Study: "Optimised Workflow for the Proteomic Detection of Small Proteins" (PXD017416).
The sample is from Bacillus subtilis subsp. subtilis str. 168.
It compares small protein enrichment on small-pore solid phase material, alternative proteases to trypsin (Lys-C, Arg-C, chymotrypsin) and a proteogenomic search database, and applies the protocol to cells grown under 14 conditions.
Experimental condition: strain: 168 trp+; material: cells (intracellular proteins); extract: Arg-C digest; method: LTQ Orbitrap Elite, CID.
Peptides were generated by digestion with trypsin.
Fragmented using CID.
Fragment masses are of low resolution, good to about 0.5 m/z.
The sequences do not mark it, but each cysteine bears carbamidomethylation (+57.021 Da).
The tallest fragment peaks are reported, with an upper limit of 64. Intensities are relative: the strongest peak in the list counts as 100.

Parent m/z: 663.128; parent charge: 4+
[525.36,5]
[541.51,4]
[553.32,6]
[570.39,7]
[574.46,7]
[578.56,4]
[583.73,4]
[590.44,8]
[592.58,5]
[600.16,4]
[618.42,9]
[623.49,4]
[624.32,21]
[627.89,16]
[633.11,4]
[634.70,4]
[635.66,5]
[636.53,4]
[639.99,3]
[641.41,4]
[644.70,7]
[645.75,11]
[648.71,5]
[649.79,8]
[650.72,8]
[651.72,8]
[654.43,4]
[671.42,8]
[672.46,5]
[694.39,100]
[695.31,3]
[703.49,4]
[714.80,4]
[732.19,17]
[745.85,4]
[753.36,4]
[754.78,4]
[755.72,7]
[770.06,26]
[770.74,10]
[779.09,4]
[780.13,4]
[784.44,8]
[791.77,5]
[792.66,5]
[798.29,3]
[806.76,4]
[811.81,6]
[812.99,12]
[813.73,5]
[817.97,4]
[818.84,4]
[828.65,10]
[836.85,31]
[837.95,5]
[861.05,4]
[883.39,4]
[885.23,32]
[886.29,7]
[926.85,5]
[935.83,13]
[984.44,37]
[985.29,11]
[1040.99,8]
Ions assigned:
| m/z | ion |
|---|---|
| 574.46 | y5 |
| 671.42 | y6 +P |
| 885.23 | y18^2 |
| 935.83 | y19^2 +T |
| 624.32 | y19^3 |
| 984.44 | y20^2 +P |
| 1040.99 | y21^2 +I |
| 694.39 | y21^3 |
| 732.19 | y22^3 +I |
| 770.06 | y23^3 +N |
| 812.99 | y24^3 +E |
| 836.85 | y25^3 +A |
| 570.39 | b6 |
Interpretation: AAAENIIPTSTGAAKAVSLVLPELKGK
Assignment confidence: 0.99
Bonds covered: 10 of 26 | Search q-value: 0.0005 | Source protein: Glyceraldehyde-3-phosphate dehydrogenase 1 (gapA, P09124) | Location: 200-226 | Residues the ladder does not order: S10-L21, E23-K27